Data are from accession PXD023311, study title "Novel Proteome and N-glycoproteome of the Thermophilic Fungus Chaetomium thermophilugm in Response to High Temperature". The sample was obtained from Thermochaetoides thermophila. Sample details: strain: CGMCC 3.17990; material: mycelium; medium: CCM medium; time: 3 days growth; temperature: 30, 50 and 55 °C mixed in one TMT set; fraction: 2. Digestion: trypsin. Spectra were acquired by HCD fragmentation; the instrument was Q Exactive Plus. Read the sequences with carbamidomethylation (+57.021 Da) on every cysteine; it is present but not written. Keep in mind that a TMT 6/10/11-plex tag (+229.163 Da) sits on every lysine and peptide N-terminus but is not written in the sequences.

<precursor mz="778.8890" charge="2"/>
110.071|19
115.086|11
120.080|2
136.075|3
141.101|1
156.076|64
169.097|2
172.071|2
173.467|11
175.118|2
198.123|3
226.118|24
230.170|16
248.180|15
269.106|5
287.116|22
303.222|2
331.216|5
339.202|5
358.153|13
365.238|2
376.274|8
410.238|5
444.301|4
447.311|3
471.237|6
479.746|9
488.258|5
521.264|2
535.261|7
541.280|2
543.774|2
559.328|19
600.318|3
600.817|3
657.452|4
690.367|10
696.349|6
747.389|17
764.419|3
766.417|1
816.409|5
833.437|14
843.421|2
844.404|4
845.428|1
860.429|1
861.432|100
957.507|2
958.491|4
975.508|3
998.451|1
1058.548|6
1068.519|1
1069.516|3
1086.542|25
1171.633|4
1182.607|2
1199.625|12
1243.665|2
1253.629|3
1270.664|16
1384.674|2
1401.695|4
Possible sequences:
  TLDMGNPQLAMH | secure
Elemental formula: C63[13C]4H110N17[15N]O20S2; Calculated monoisotopic mass: 1555.7690 Da; Explained intensity: 80%; Bond coverage: 11 of 11; Protein match: aspartyl aminopeptidase (CTHT_0070450, G0SHL4); Location: 438-449; Measured neutral mass: 1555.763 Da; Cleavage: one end was not made by the enzyme
Annotated peaks: 156.08 is y1, 287.12 is y2, 358.15 is y3, 471.24 is y4, 696.35 is y6, 998.45 is y9, 331.22 is b1, 444.30 is b2, 559.33 is b3, 690.37 is b4, 747.39 is b5, 861.43 is b6, 958.49 is b7, 1086.54 is b8, 1199.63 is b9, 1270.66 is b10, 1401.70 is b11, 269.11 is y2-H2O, 843.42 is b6-H2O, 844.40 is b6-NH3, 1069.52 is b8-NH3, 1182.61 is b9-NH3, 1253.63 is b10-NH3, 1384.67 is b11-NH3, 303.22 is a1, 833.44 is a6, 1058.55 is a8, 1171.63 is a9, 172.07 is GN internal, 198.12 is PQ-CO internal, 226.12 is PQ internal, 339.20 is PQL internal, 410.24 is PQLA internal, 541.28 is PQLAM internal, 110.07 is imm. H, 230.17 is cleaved tag